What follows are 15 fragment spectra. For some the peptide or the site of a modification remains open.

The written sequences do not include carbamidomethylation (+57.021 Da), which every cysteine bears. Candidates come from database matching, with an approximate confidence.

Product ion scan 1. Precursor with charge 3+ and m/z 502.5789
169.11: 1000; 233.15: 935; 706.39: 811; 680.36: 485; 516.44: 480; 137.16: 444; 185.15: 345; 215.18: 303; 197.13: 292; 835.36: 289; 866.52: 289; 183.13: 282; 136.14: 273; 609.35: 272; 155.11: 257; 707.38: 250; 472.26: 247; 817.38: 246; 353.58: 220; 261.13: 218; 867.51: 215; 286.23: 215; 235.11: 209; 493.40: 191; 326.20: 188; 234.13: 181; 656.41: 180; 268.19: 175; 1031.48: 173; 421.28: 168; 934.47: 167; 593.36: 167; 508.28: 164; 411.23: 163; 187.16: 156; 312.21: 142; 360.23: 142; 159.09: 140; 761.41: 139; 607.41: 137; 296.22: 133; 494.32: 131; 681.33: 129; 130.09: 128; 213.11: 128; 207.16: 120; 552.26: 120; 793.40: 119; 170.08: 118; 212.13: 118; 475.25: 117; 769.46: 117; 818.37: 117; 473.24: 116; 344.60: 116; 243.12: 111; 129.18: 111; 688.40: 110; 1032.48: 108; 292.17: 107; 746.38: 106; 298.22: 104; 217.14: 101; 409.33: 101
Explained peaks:
  137.16 y1-H2O
  155.11 y1
  233.15 a2
  243.12 b2-H2O
  261.13 b2
  268.19 y2-H2O
  286.23 y2
  360.23 b3
  472.26 y4
  475.25 b4
  516.44 y9²⁺
  609.35 y5
  706.39 y6
  707.38 y6+i
  835.36 y7
  934.47 y8
  1031.48 y9
  1032.48 y9+i
Plausible peptides:
1. M[+15.9949]IVDPVEPHGEMK[+8.0142] [99%]
Backbone bonds with an ion: 10 of 12

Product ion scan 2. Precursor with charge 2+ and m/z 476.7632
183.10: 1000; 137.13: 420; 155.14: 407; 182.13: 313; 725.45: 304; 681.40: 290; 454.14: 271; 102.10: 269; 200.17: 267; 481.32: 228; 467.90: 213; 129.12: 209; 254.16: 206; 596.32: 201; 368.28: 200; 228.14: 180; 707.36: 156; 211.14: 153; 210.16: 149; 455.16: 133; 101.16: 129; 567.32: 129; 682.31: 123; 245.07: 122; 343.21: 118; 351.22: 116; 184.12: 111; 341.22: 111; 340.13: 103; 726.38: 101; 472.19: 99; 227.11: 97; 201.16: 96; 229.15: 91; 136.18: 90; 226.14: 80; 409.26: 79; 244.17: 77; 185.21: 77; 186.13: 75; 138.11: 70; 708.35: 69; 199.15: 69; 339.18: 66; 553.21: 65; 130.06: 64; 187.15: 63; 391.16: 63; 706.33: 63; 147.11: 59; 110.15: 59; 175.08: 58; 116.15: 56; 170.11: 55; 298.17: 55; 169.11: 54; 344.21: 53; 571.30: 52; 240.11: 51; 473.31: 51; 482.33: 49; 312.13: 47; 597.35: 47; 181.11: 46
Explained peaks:
  101.16 a1
  137.13 y1-H2O
  155.14 y1
  200.17 a2
  210.16 b2-H2O
  211.14 b2-NH3
  228.14 b2
  254.16 y2
  339.18 b3-H2O
  340.13 b3-NH3
  351.22 y3-NH3
  368.28 y3
  454.14 b4-H2O
  467.90 p-H2O²⁺
  472.19 b4
  481.32 y4
  482.33 y4+i
  567.32 b5-H2O
  596.32 y5
  597.35 y5+i
  681.40 b6-H2O
  707.36 y6-H2O
  725.45 y6
  726.38 y6+i
Plausible peptides:
1. QVEDLNVK[+8.0142] [99%]
Backbone bonds with an ion: 6 of 7

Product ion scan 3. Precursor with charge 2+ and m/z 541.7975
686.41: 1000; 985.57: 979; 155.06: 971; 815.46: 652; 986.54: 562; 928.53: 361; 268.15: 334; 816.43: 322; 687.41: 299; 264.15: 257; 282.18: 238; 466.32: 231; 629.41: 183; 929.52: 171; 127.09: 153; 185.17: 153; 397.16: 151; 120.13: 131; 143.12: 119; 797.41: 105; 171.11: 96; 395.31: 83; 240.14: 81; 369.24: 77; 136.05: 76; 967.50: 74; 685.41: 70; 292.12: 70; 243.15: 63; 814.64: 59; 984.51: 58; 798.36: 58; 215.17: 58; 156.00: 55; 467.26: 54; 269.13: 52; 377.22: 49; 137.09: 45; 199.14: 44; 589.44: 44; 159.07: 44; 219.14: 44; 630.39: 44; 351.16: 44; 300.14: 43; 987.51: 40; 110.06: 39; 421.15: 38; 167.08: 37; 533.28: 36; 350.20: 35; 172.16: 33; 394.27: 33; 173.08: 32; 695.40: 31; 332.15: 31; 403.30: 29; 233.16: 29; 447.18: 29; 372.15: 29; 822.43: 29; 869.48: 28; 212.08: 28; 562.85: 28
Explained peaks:
  127.09 a2
  136.05 Y immonium
  155.06 b2
  167.08 y1-H2O
  185.17 y1
  240.14 a3
  264.15 y2-H2O
  268.15 b3
  282.18 y2
  369.24 a4
  377.22 y3-H2O
  395.31 y3
  397.16 b4
  466.32 y4
  467.26 y4+i
  629.41 y5
  630.39 y5+i
  686.41 y6
  687.41 y6+i
  797.41 y7-H2O
  815.46 y7
  816.43 y7+i
  928.53 y8
  929.52 y8+i
  967.50 y9-H2O
  985.57 y9
  986.54 y9+i
Plausible peptides:
1. PGLEGYALPR[+10.0083] [99%]
Backbone bonds with an ion: 9 of 9

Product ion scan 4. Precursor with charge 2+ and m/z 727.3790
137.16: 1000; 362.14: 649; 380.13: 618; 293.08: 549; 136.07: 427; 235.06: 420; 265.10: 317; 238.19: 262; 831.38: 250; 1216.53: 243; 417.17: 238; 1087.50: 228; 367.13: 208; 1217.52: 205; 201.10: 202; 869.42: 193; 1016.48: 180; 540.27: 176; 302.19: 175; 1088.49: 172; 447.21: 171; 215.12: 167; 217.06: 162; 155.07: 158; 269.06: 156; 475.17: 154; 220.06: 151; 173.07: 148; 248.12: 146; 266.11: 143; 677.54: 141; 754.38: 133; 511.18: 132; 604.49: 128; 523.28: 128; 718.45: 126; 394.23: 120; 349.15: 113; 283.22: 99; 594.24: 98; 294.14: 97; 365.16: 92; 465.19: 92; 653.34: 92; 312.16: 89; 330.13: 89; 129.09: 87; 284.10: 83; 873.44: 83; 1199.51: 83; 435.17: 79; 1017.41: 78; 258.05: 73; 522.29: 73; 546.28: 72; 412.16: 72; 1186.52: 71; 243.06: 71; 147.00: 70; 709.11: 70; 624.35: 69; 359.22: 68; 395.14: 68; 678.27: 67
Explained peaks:
  137.16 y1-H2O
  155.07 y1
  220.06 b2-H2O
  238.19 b2
  265.10 y2-H2O
  283.22 y2
  349.15 b3-H2O
  367.13 b3
  394.23 y3-H2O
  412.16 y3
  435.17 y7²⁺
  522.29 y4-H2O
  523.28 y4-NH3
  540.27 y4
  653.34 y5
  718.45 p-H2O²⁺
  754.38 y6
  869.42 y7
  1016.48 y8
  1017.41 y8+i
  1087.50 y9
  1088.49 y9+i
  1199.51 y10-NH3
  1216.53 y10
  1217.52 y10+i
Plausible peptides:
1. TK[+8.0142]EAFDTIQEQK[+8.0142] [99%]
Backbone bonds with an ion: 10 of 11

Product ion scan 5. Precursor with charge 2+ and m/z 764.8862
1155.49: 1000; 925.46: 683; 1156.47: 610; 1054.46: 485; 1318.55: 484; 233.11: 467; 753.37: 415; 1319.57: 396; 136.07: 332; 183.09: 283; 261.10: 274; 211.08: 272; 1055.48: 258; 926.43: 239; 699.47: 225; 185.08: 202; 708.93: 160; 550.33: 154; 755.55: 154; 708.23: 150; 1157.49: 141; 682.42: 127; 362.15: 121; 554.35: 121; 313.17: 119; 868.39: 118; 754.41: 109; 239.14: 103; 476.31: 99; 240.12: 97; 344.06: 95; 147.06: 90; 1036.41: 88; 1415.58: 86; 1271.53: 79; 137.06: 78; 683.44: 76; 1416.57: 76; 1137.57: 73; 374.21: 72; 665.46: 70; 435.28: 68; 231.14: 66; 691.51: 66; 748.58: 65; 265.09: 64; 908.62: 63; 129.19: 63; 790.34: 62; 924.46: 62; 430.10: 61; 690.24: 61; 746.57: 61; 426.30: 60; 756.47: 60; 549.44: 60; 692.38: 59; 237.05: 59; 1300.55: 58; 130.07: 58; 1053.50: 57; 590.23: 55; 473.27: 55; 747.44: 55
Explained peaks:
  136.07 Y immonium
  183.09 a2
  185.08 y1
  211.08 b2
  313.17 y2
  374.21 b3
  426.30 y3
  554.35 y4
  665.46 y5-NH3
  682.42 y5
  699.47 y12-H2O²⁺
  708.23 y12²⁺
  753.37 y6
  754.41 y6+i
  868.39 y7
  925.46 y8
  926.43 y8+i
  1036.41 y9-H2O
  1054.46 y9
  1055.48 y9+i
  1137.57 y10-H2O
  1155.49 y10
  1156.47 y10+i
  1300.55 y11-H2O
  1318.55 y11
  1319.57 y11+i
  1415.58 y12
  1416.57 y12+i
Plausible peptides:
1. LPYTEGDAQQLQR[+10.0083] [99%]
Backbone bonds with an ion: 12 of 12

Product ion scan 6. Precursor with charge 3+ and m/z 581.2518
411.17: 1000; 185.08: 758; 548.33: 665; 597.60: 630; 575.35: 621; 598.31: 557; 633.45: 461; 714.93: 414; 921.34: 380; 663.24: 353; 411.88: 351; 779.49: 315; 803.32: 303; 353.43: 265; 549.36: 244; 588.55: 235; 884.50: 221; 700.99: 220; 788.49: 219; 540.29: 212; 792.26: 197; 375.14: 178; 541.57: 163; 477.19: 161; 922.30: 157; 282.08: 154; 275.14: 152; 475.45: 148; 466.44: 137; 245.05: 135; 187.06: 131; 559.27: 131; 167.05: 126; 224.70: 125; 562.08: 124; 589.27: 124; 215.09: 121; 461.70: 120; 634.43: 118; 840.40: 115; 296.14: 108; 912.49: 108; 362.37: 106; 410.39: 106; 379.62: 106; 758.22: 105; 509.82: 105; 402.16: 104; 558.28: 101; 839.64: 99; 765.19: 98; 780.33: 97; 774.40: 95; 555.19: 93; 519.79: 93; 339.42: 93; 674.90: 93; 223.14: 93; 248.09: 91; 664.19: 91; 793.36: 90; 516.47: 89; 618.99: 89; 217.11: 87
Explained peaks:
  167.05 y1-H2O
  185.08 y1
  224.70 b3²⁺
  282.08 b2
  296.14 y2-H2O
  402.16 b6-H2O²⁺
  411.17 b6²⁺
  477.19 y3
  540.29 b8²⁺
  548.33 y4
  549.36 y4+i
  559.27 b4-H2O
  575.35 p-H2O³⁺
  597.60 b9²⁺
  633.45 b10²⁺
  663.24 y5
  664.19 y5+i
  714.93 b11²⁺
  779.49 b12²⁺
  788.49 y12²⁺
  792.26 y6
  793.36 y6+i
  803.32 b6-H2O
  921.34 y7
  922.30 y7+i
Plausible peptides:
1. R[+10.0083]DR[+10.0083]EEDEEDAYER[+10.0083] [99%]
Backbone bonds with an ion: 10 of 12

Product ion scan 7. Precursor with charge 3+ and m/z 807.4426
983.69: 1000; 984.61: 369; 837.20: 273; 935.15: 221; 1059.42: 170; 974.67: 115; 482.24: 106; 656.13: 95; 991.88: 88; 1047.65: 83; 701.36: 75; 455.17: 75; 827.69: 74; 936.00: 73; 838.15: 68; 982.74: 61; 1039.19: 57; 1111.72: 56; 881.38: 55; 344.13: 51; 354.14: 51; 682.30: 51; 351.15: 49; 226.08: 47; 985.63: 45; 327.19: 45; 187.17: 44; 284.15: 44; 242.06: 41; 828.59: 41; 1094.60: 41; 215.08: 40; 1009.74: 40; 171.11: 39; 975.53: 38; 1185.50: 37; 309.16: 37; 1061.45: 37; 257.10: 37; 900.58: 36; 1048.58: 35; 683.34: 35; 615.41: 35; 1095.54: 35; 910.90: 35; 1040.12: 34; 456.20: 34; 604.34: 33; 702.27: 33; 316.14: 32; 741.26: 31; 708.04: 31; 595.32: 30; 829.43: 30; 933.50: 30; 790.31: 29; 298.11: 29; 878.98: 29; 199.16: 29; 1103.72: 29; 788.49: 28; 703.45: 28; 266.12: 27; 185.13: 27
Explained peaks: nothing assigned
Plausible peptides: no confident match

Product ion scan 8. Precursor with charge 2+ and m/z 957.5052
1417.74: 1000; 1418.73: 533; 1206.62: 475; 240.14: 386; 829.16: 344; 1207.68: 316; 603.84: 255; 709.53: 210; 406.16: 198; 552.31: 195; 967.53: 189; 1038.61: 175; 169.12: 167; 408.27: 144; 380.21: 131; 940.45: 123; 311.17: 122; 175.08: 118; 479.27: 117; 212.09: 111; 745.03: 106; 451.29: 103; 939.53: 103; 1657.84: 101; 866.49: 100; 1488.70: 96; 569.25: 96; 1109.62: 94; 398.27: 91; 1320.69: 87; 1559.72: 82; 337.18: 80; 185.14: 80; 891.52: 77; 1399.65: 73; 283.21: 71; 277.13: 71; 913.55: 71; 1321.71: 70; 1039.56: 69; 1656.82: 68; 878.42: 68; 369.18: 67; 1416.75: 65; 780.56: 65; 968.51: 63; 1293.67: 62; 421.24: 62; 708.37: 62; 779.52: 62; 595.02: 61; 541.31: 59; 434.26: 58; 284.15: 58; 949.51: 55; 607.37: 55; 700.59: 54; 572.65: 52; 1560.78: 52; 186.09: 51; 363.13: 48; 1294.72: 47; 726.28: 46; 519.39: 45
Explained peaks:
  185.14 y1
  240.14 b3-H2O
  337.18 b4-H2O
  398.27 a5
  408.27 b5-H2O
  421.24 y3
  479.27 b6-H2O
  603.84 y12²⁺
  607.37 y5
  709.53 y14²⁺
  745.03 y15²⁺
  779.52 y7
  780.56 y16²⁺
  829.16 y17²⁺
  866.49 y8
  878.42 y18²⁺
  949.51 y9-H2O
  967.53 y9
  968.51 y9+i
  1038.61 y10
  1039.56 y10+i
  1109.62 y11
  1206.62 y12
  1207.68 y12+i
  1320.69 y13
  1321.71 y13+i
  1399.65 y14-H2O
  1417.74 y14
  1418.73 y14+i
  1488.70 y15
  1559.72 y16
  1560.78 y16+i
  1656.82 y17
Plausible peptides:
1. ASVPAAPNPAATSATSVHVR[+10.0083] [99%]
Backbone bonds with an ion: 15 of 19

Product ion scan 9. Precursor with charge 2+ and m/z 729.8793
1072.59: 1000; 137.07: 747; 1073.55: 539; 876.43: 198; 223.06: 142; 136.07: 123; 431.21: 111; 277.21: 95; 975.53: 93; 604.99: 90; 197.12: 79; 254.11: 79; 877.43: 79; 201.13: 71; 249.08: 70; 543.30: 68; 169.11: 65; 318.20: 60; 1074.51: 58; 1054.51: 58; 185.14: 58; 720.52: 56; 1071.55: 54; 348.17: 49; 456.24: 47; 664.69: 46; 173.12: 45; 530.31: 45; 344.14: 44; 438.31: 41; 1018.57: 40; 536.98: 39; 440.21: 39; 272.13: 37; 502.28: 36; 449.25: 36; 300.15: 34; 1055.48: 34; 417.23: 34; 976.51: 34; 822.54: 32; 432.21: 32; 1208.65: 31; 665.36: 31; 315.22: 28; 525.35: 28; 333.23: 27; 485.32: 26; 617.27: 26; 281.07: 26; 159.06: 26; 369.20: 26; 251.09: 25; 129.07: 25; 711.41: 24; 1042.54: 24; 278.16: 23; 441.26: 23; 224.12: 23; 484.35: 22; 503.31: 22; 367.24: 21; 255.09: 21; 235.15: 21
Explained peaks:
  136.07 Y immonium
  159.06 W immonium
  185.14 y1
  223.06 a2
  251.09 b2
  254.11 y2-H2O
  272.13 y2
  369.20 b3-H2O
  438.31 y4-H2O
  484.35 b4
  525.35 y5-H2O
  543.30 y5
  604.99 y10²⁺
  711.41 y6-H2O
  876.43 y7
  877.43 y7+i
  975.53 y8
  976.51 y8+i
  1054.51 y9-H2O
  1072.59 y9
  1073.55 y9+i
  1208.65 y10
Plausible peptides:
1. SYK[+8.0142]PVFWSPSSR[+10.0083] [99%]
Backbone bonds with an ion: 7 of 11

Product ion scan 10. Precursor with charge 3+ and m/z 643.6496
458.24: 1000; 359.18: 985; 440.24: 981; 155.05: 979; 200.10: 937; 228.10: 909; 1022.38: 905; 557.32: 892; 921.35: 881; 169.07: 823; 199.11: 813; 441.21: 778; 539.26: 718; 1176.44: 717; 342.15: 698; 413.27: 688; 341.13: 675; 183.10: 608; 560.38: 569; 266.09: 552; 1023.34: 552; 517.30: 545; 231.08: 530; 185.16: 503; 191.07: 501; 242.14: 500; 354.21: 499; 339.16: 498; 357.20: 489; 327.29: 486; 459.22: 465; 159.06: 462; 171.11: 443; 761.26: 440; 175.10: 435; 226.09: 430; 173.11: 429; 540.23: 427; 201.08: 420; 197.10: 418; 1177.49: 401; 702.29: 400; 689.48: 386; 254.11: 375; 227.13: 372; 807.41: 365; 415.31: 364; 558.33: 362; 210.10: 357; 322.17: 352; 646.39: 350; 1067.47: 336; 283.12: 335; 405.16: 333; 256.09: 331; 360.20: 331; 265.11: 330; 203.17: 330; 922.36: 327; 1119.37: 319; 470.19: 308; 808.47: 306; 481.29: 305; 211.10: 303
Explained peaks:
  155.05 y1
  200.10 a2
  228.10 b2
  265.11 y2-H2O
  283.12 y2
  354.21 y3
  359.18 b3
  360.20 b3+i
  458.24 b4
  517.30 y4
  557.32 b5
  558.33 b5+i
  560.38 y9²⁺
  646.39 y5
  761.26 y6
  921.35 y7
  922.36 y7+i
  1022.38 y8
  1023.34 y8+i
  1119.37 y9
  1176.44 y10
  1177.49 y10+i
Plausible peptides:
1. QVMVVPVGPTCDEYAQK[+8.0142] [99%]
Backbone bonds with an ion: 14 of 16

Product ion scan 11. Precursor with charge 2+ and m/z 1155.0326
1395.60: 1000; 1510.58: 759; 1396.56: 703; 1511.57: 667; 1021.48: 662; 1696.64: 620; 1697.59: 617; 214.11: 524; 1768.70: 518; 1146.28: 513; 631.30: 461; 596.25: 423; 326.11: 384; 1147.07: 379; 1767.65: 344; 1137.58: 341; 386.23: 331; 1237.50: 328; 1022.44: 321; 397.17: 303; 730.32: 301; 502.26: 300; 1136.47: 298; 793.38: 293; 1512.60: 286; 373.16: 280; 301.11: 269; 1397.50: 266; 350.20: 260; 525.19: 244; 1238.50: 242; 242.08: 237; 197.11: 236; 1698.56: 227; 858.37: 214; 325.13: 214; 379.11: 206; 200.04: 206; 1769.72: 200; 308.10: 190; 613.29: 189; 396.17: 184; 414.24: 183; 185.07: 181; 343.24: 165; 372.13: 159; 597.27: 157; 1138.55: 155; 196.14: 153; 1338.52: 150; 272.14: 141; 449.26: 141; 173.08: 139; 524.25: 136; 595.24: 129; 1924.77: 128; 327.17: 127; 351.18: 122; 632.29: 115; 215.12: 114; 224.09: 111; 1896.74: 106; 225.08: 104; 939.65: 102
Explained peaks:
  185.07 y1
  214.11 a2
  224.09 b2-H2O
  242.08 b2
  272.14 y2
  325.13 b3-H2O
  326.11 b3-NH3
  343.24 b3
  373.16 y3
  386.23 a4
  396.17 b4-H2O
  397.17 b4-NH3
  414.24 b4
  502.26 y4
  524.25 b5-H2O
  525.19 b5-NH3
  595.24 b6-H2O
  596.25 b6-NH3
  597.27 b6-NH3+i
  613.29 b6
  631.30 y5
  632.29 y5+i
  730.32 y6
  858.37 y7
  1021.48 y8
  1022.44 y8+i
  1136.47 y9
  1146.28 p-H2O²⁺
  1237.50 y10
  1238.50 y10+i
  1338.52 y11
  1395.60 y12
  1396.56 y12+i
  1510.58 y13
  1511.57 y13+i
  1696.64 y14
  1697.59 y14+i
  1767.65 y15
Plausible peptides:
1. QITAQAWDGTTDYQVEETSR[+10.0083] [99%]
Backbone bonds with an ion: 18 of 19

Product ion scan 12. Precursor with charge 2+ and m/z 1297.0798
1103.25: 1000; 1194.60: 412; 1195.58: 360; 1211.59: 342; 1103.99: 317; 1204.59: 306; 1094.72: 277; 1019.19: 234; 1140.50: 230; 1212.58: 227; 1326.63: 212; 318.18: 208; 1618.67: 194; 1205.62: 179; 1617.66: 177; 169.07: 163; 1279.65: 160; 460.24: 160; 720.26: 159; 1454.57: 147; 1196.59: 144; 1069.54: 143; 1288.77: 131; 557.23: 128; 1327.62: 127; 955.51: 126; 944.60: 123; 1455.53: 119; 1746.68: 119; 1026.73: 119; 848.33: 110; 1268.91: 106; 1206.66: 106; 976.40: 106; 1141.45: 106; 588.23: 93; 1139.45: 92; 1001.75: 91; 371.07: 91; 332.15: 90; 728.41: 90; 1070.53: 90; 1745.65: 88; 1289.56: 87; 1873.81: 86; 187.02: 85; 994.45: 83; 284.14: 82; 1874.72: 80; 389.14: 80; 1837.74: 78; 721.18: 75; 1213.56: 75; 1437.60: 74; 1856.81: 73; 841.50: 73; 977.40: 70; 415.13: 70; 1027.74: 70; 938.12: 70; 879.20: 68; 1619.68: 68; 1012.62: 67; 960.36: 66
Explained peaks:
  169.07 b2-H2O
  187.02 b2
  318.18 y2
  371.07 b4-H2O
  389.14 b4
  415.13 y3-H2O
  557.23 b6
  720.26 b7
  721.18 b7+i
  728.41 y5
  841.50 y6
  848.33 b8
  955.51 y7
  976.40 b9
  977.40 b9+i
  1019.19 y16²⁺
  1069.54 y8
  1070.53 y8+i
  1103.25 y18²⁺
  1139.45 b10
  1140.50 y9
  1141.45 y9+i
  1194.60 y10-NH3
  1195.58 y10-NH3+i
  1211.59 y10
  1212.58 y10+i
  1326.63 y11
  1327.62 y11+i
  1437.60 y12-NH3
  1454.57 y12
  1455.53 y12+i
  1617.66 y13
  1618.67 y13+i
  1837.74 a17
  1856.81 y15-NH3
  1873.81 y15
  1874.72 y15+i
Plausible peptides:
1. GESDPAYQQYQDAANNLR[+10.0083]EDYK[+8.0142] [99%]
Backbone bonds with an ion: 15 of 21

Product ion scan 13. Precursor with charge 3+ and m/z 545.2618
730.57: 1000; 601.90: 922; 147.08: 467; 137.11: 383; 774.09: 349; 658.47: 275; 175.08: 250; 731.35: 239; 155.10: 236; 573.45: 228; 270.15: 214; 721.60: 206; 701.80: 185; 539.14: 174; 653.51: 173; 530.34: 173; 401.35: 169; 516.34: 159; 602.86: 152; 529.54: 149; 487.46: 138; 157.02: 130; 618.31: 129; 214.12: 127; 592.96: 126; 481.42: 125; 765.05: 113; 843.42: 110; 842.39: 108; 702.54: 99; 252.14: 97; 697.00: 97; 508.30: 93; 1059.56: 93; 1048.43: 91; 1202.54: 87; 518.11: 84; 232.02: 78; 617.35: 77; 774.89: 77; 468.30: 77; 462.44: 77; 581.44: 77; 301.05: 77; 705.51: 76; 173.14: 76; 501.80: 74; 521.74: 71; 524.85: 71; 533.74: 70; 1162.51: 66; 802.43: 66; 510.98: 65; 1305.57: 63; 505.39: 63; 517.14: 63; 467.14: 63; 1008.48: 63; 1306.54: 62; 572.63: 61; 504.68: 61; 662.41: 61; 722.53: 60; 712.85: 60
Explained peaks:
  137.11 y1-H2O
  147.08 a2
  155.10 y1
  157.02 b2-H2O
  175.08 b2
  214.12 b3-H2O
  232.02 b3
  252.14 y2-H2O
  270.15 y2
  301.05 b4-H2O
  401.35 y3
  487.46 y13³⁺
  504.68 y8²⁺
  516.34 y14³⁺
  530.34 y4
  573.45 y9²⁺
  592.96 y10-H2O²⁺
  601.90 y10²⁺
  617.35 b12²⁺
  658.47 y5 or y11²⁺
  701.80 y12²⁺
  721.60 y13-H2O²⁺
  730.57 y13²⁺
  765.05 y14-H2O²⁺
  774.09 y14²⁺
  842.39 y7
  1008.48 y8
  1202.54 y10
Plausible peptides:
1. SSGSLGHR[+10.0083]PSQEMDK[+8.0142] [99%]
Backbone bonds with an ion: 11 of 14

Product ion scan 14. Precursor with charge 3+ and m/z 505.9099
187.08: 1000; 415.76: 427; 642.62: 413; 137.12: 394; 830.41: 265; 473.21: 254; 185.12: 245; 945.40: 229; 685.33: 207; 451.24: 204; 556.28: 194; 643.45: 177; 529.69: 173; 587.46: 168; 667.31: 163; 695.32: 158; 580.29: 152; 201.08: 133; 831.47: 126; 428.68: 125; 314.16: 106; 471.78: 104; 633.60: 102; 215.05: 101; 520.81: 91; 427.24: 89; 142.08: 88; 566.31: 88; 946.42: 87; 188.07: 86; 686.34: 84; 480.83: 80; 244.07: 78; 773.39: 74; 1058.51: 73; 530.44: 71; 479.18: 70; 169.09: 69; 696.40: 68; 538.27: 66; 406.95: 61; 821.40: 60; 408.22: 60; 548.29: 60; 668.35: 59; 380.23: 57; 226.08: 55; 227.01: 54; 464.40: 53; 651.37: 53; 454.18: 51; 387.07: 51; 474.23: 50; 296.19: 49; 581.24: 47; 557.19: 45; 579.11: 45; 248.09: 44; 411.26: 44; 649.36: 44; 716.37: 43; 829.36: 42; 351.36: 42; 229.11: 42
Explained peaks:
  185.12 y1
  187.08 a2
  215.05 b2
  226.08 y3²⁺
  296.19 y2-H2O
  314.16 y2
  415.76 y7²⁺
  451.24 y3
  473.21 y8²⁺
  520.81 y9-H2O²⁺
  529.69 y9²⁺
  580.29 y4
  581.24 y4+i
  587.46 y10²⁺
  651.37 y11²⁺
  716.37 y5
  773.39 y6
  830.41 y7
  831.47 y7+i
  945.40 y8
  946.42 y8+i
  1058.51 y9
Plausible peptides:
1. DVQDLDGGK[+8.0142]EHER[+10.0083] [99%]
Backbone bonds with an ion: 11 of 12

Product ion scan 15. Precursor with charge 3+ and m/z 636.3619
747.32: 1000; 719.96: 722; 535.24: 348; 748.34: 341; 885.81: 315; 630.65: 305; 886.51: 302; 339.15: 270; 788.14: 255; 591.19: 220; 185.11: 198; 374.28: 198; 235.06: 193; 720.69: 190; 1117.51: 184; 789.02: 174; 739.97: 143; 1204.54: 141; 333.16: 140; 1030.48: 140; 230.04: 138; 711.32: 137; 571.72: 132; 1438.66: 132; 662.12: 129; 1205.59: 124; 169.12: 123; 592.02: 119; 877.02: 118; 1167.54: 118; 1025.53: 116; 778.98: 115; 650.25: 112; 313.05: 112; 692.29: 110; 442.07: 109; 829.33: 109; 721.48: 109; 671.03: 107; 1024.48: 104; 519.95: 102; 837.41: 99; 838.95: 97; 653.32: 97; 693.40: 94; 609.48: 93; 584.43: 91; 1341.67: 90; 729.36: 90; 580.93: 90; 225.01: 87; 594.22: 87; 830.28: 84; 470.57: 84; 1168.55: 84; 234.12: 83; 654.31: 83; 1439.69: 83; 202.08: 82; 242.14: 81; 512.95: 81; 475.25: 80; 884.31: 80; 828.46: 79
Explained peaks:
  185.11 y1
  234.12 b2
  333.16 b3
  374.28 y6²⁺
  512.95 b9²⁺
  535.24 y4
  580.93 b10²⁺
  591.19 y15³⁺
  630.65 p-H2O³⁺
  650.25 y5
  719.96 y12²⁺
  747.32 y6
  748.34 y6+i
  778.98 y13-H2O²⁺
  788.14 y13²⁺
  828.46 y14-H2O²⁺
  837.41 y14²⁺
  877.02 y15-H2O²⁺
  885.81 y15²⁺
  1024.48 b9
  1030.48 y8
  1117.51 y9
  1204.54 y10
  1205.59 y10+i
  1341.67 y11
  1438.66 y12
  1439.69 y12+i
Plausible peptides:
1. K[+8.0142]PVK[+8.0142]PHSSFK[+8.0142]PDNHVR[+10.0083] [99%]
Backbone bonds with an ion: 13 of 15

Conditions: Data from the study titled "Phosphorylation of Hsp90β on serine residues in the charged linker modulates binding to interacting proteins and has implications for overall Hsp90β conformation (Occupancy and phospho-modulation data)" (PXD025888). Sample from Homo sapiens. Spectrometer: Orbitrap Fusion. Fragment tolerance: 0.5 m/z.